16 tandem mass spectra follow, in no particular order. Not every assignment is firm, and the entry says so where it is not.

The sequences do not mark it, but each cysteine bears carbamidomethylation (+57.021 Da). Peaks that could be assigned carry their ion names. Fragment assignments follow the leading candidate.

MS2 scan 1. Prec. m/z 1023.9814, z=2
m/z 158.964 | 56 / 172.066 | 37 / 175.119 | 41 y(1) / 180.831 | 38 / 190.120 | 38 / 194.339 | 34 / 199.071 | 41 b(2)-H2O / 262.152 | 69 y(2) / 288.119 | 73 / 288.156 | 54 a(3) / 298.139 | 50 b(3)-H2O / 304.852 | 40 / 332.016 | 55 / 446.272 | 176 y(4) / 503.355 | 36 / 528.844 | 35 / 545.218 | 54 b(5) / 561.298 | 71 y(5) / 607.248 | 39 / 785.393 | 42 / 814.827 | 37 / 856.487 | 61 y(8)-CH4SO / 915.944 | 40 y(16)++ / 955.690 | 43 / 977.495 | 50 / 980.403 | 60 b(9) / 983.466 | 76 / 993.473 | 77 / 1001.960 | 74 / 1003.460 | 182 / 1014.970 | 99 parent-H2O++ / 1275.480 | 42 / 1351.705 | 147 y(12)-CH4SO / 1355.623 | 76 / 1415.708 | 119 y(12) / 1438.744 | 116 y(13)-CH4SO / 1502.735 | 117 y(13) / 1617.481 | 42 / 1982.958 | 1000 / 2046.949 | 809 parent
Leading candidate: (ac)-SSVNDSPNHFM(ox)VLDAISR
Chance of being right: 90%
Lower-ranked matches: none found
Monoisotopic mass: 2045.9477 Da | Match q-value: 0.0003 | Source protein: Uncharacterized protein (NVIE_020970, A0A060HLJ3)

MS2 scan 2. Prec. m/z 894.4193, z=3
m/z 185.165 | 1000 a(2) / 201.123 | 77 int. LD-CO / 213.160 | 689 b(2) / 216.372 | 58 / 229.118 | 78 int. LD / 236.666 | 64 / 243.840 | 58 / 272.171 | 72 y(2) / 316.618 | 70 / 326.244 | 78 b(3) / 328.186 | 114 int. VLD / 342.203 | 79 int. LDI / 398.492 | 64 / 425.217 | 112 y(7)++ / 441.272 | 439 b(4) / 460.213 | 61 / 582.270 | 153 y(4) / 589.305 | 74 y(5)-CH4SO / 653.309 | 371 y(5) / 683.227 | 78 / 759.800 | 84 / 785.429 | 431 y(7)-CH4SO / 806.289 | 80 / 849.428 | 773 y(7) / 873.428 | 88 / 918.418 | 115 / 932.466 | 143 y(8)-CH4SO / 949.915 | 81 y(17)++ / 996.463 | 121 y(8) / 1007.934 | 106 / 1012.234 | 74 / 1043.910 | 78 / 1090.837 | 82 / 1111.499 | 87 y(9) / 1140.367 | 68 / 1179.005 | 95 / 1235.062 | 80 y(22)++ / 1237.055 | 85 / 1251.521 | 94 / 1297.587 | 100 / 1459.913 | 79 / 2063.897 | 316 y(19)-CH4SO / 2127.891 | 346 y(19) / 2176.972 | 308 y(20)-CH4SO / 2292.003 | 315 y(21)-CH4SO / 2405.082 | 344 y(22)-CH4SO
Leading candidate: IVLDINDTEDKEGGADM(ox)PVAYM(ox)PR
Chance of being right: 90%
Lower-ranked matches: none found
Monoisotopic mass: 2680.2360 Da | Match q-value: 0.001 | Source protein: Exosome complex component Rrp41 (ecx1, A0A060HEZ9)

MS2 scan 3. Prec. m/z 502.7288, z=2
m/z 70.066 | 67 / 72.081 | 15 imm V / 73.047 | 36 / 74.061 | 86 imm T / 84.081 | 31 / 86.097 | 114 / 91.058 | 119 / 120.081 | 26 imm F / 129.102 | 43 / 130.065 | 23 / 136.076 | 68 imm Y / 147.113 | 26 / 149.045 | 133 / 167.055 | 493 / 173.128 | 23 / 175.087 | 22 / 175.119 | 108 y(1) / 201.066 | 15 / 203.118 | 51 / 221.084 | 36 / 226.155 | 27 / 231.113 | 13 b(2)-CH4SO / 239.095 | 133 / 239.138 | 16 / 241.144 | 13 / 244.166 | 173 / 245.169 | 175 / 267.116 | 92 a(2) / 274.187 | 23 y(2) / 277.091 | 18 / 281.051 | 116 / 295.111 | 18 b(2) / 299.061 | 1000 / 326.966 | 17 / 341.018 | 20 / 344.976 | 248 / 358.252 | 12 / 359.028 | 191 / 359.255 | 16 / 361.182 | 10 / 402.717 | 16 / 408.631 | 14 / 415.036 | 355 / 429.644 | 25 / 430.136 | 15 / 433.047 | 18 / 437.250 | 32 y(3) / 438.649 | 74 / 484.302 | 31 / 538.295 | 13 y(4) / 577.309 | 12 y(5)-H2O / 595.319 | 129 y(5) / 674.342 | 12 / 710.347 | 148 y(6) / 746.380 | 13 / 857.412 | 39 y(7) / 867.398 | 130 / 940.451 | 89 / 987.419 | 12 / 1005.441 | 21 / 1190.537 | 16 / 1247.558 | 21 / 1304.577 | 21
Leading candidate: M(ox)FDGTYVR
Chance of being right: 90%
Lower-ranked matches: none found
Monoisotopic mass: 1003.4433 Da | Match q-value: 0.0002 | Source protein: Putative mechanosensitive ion channel MscS (mscS, A0A060HKT3)

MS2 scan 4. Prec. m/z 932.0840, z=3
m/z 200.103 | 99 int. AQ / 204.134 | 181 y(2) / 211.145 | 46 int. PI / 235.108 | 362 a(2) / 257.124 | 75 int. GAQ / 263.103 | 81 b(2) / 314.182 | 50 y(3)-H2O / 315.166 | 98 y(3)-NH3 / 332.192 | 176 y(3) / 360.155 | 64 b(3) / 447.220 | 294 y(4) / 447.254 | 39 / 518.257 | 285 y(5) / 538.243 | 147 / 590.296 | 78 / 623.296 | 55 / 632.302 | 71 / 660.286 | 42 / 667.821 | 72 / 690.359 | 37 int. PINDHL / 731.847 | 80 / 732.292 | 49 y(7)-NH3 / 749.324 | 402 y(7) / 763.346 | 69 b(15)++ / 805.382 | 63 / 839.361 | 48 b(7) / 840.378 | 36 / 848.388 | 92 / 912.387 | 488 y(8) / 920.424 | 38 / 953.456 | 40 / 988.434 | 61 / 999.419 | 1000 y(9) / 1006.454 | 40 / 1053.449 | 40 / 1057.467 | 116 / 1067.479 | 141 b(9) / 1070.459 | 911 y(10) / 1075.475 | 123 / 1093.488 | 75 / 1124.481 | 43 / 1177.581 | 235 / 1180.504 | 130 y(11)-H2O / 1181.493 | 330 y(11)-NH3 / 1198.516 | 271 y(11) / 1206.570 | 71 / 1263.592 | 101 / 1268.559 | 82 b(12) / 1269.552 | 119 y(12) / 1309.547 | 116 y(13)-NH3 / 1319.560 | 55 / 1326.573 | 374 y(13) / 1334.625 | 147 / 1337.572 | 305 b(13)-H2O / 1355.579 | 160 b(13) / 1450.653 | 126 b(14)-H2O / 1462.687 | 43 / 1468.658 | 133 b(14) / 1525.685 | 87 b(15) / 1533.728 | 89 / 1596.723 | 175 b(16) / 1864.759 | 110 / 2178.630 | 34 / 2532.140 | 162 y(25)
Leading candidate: DFPINDHLDGGSSLGAQASYCAADQGK
Chance of being right: 99%
Lower-ranked matches: none found
Monoisotopic mass: 2793.2300 Da | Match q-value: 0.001 | Source protein: Thioredoxin domain-containing protein (NVIE_010760, A0A060HIE3)

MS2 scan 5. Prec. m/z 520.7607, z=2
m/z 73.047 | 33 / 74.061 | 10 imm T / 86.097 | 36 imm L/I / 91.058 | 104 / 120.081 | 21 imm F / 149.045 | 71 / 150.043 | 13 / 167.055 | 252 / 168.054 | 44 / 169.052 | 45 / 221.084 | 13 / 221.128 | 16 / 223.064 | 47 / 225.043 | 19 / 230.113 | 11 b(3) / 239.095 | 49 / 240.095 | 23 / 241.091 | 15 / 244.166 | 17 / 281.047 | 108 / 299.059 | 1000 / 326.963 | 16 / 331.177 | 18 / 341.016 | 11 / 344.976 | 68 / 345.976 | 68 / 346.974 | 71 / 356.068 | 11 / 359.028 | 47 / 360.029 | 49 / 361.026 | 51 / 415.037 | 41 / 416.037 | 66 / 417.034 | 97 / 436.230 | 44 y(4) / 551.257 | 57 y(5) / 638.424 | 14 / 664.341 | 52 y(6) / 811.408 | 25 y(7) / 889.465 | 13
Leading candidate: AGTFLDFGGR
Chance of being right: 90%
Lower-ranked matches: none found
Monoisotopic mass: 1039.5087 Da | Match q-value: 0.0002 | Source protein: Succinyl-CoA ligase (ADP-forming) beta subunit (sucC, A0A060HDX2)

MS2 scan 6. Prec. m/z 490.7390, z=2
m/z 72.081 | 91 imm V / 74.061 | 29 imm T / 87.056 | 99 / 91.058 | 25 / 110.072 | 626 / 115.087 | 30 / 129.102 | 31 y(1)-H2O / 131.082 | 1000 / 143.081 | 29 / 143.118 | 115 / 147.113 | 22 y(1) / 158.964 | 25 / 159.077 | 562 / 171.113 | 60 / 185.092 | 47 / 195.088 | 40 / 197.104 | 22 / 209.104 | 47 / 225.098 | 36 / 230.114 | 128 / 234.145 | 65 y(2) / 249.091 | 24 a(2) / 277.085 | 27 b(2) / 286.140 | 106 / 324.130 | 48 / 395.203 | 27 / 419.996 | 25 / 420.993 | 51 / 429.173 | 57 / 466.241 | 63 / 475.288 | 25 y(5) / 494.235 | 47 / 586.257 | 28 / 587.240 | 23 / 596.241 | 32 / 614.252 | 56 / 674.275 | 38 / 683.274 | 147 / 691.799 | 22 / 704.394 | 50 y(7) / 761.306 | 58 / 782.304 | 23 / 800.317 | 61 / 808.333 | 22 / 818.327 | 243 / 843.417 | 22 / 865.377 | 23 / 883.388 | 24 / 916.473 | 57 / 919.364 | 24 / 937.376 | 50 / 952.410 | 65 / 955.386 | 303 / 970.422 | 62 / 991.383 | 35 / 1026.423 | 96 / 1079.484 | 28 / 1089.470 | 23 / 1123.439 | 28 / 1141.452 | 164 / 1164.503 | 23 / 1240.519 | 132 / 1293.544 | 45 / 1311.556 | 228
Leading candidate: M(ox)ETQAAVSK
Chance of being right: 90%
Lower-ranked matches: none found
Monoisotopic mass: 979.4644 Da | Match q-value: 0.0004 | Source protein: A-type ATP synthase subunit I (atpI, A0A060HN12)

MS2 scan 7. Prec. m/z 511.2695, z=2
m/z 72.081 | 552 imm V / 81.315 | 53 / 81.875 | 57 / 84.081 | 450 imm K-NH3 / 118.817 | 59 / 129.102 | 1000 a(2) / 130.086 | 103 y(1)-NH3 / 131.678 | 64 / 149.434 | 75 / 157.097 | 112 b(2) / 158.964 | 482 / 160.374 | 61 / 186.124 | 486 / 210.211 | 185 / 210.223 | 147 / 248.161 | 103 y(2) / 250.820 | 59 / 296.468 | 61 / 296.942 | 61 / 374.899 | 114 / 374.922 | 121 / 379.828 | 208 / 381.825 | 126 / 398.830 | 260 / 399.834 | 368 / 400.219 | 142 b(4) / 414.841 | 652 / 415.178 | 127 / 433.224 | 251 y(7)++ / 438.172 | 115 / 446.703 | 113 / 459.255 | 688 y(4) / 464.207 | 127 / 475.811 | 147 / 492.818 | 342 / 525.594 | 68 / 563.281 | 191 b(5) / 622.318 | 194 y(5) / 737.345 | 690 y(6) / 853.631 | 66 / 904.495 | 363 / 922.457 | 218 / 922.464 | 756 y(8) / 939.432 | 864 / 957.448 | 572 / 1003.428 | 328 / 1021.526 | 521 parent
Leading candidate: VGKDYPNTK
Chance of being right: 99%
Lower-ranked matches: none found
Monoisotopic mass: 1020.5240 Da | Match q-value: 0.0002

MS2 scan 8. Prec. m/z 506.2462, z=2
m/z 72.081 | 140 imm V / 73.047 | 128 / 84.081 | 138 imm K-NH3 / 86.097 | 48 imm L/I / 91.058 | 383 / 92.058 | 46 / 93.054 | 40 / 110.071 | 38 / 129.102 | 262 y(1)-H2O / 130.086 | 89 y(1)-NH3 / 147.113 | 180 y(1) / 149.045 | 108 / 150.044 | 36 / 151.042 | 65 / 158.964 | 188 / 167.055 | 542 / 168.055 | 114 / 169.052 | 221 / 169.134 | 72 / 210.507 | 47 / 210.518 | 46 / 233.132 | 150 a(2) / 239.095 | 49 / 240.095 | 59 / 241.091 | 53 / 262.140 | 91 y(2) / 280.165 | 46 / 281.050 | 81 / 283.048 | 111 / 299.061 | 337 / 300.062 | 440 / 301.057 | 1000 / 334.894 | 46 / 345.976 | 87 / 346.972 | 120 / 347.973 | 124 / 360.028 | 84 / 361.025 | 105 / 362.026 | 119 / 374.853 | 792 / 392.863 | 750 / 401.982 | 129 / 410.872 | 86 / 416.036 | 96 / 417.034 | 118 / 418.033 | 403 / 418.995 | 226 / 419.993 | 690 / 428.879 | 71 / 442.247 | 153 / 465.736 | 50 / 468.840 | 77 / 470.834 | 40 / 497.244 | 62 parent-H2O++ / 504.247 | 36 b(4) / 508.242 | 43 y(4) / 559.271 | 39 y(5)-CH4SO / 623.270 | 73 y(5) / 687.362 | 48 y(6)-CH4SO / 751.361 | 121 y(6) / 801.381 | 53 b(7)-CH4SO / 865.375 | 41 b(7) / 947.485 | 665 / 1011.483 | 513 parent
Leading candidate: M(ox)LKDM(ox)VDK
Chance of being right: 90%
Lower-ranked matches: none found
Monoisotopic mass: 1010.4777 Da | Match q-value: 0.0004 | Source protein: Archaeal thermosome (thsA, A0A060HVX6)

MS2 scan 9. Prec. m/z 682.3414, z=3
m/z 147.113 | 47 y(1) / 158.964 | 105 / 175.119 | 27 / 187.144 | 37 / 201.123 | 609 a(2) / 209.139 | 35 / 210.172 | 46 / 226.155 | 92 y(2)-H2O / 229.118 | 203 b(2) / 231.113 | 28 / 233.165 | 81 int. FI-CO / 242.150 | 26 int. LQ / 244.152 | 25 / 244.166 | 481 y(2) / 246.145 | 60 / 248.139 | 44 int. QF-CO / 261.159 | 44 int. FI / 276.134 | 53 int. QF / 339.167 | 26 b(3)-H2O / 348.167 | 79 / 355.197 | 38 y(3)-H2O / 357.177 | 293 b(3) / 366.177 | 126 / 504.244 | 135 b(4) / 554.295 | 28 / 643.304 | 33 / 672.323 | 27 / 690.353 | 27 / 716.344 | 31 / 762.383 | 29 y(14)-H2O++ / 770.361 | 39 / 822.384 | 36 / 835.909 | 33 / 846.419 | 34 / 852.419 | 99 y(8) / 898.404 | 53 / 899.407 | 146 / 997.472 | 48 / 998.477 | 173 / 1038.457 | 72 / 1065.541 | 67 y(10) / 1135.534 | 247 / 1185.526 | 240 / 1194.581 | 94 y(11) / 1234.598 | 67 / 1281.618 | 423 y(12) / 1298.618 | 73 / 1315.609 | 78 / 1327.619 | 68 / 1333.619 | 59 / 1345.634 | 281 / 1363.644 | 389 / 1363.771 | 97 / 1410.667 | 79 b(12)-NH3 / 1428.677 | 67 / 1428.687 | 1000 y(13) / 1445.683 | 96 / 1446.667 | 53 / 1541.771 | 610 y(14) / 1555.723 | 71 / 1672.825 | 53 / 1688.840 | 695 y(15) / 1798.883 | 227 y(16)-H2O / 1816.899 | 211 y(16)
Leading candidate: DLQFIFSEGRPHGSTEPK
Chance of being right: 99%
Lower-ranked matches: none found
Monoisotopic mass: 2044.0014 Da | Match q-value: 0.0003 | Source protein: Putative glycosyltransferase (NVIE_004520, A0A060HM41)

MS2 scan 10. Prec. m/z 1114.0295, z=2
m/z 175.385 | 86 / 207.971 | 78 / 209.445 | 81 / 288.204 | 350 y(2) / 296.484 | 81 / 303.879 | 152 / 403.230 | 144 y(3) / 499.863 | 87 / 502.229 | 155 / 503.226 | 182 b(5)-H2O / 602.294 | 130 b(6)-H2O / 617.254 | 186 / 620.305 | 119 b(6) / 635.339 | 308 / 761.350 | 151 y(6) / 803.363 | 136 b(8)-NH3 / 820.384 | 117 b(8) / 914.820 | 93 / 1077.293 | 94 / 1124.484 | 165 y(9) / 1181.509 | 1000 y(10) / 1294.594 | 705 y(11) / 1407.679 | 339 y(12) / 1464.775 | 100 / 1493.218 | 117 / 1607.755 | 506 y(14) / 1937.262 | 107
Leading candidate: SFNTAVAEILGSEFNEDDLR
Chance of being right: 90%
Lower-ranked matches: none found
Monoisotopic mass: 2226.0441 Da | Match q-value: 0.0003 | Source protein: ABC uptake transporter, substrate-binding protein (NVIE_028050, A0A060HUG7)

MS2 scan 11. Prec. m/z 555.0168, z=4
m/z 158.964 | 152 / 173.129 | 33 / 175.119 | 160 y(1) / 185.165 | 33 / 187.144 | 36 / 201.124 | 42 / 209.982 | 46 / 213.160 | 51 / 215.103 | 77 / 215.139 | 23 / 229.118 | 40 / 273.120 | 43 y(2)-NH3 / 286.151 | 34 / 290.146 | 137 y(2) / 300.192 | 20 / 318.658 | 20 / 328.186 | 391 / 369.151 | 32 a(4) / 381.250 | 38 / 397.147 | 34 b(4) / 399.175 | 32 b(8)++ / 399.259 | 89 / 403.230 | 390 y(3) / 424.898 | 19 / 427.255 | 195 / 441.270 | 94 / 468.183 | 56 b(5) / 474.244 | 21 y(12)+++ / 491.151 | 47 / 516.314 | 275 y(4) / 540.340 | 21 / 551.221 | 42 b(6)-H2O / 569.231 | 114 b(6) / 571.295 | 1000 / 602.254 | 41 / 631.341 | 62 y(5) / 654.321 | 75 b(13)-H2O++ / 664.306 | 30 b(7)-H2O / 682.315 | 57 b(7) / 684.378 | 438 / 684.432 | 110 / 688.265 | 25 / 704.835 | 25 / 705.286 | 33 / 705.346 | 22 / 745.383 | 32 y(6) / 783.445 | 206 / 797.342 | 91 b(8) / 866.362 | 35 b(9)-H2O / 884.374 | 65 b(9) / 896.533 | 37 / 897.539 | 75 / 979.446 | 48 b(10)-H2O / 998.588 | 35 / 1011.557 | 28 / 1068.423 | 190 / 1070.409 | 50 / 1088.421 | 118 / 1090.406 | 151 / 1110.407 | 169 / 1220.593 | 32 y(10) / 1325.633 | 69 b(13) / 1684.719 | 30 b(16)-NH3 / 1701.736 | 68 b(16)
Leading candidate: SGDHATLDSIKAEM(ox)NDLIDR
Chance of being right: 99%
Lower-ranked matches: none found
Monoisotopic mass: 2216.0379 Da | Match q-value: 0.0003 | Source protein: Uncharacterized protein (NVIE_017410, A0A060HKK3)

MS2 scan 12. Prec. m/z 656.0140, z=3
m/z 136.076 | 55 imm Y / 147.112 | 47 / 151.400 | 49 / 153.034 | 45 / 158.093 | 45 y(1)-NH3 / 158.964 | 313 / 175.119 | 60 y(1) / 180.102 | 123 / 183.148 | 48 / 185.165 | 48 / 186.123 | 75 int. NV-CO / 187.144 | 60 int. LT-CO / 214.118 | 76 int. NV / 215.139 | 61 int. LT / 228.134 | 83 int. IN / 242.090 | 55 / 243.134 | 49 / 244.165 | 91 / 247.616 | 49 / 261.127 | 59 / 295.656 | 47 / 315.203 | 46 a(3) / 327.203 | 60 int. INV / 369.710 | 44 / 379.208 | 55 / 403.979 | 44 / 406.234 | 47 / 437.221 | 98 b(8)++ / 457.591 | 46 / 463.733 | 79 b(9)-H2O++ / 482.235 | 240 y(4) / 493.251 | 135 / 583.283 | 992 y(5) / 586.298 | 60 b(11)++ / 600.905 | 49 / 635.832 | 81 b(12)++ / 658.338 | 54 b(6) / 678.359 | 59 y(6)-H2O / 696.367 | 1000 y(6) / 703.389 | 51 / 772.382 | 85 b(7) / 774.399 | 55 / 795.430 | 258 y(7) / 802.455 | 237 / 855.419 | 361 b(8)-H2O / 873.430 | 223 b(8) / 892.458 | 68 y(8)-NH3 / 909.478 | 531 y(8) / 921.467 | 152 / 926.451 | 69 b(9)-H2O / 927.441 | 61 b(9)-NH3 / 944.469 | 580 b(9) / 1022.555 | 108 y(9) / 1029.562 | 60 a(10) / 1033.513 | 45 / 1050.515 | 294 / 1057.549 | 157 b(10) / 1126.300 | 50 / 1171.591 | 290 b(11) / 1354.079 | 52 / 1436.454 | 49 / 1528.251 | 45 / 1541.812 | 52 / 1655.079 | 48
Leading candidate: KVDLSDNTAINVLTSYGR
Chance of being right: 99%
Lower-ranked matches: none found
Monoisotopic mass: 1965.0167 Da | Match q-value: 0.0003 | Source protein: Putative PQQ dependent glucose 1-dehydrogenase (NVIE_023630, A0A060HMB7)

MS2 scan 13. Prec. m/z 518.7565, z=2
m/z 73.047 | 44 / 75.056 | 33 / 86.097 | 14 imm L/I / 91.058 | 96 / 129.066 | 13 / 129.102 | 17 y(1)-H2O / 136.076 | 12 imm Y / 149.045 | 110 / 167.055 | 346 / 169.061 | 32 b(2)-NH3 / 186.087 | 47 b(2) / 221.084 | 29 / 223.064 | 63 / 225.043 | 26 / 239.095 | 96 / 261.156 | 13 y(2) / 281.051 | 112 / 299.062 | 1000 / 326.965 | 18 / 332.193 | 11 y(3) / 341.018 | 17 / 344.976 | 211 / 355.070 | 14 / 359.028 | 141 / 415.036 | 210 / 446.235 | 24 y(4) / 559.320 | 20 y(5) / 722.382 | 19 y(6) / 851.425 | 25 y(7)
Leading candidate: GQEYLNANK
Chance of being right: 90%
Lower-ranked matches: none found
Monoisotopic mass: 1035.4985 Da | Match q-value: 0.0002 | Source protein: TPR repeat protein (NVIE_008090, A0A060HN84)

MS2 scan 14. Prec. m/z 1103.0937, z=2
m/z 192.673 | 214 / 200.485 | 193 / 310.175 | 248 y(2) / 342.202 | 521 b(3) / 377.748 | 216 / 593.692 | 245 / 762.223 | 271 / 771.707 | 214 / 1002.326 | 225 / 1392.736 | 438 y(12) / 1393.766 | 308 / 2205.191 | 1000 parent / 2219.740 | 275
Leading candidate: LVELGAETPAKNPYVAELYK
Chance of being right: 60%
Lower-ranked matches: none of these [40%]

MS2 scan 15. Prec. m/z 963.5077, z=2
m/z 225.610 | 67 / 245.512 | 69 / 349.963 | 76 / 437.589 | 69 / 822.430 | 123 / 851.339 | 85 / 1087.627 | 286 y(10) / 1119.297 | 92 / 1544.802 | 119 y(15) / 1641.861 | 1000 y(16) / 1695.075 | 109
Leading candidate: VANPPGDSTPFAVVGQTLR
Chance of being right: 60%
Lower-ranked matches: none of these [40%]

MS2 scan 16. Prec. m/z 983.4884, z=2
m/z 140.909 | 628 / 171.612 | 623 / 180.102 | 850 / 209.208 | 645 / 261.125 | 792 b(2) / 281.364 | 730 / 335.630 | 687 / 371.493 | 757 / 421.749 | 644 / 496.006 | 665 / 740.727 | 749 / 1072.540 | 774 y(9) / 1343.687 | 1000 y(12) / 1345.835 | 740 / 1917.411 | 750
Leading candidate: LM(ox)FTNSALQNAVEELNR
Chance of being right: 60%
Lower-ranked matches: none of these [40%]

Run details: The sample is from Nitrososphaera viennensis EN76. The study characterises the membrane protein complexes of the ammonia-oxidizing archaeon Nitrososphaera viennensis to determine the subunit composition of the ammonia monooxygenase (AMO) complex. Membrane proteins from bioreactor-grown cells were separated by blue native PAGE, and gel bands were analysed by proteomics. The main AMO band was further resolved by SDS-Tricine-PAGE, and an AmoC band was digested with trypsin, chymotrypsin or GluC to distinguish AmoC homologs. Digestion protease: trypsin. The peptides were measured on Q Exactive HF. The peak lists were processed by MaxQuant, which moves fragments of known charge to their 1+ m/z.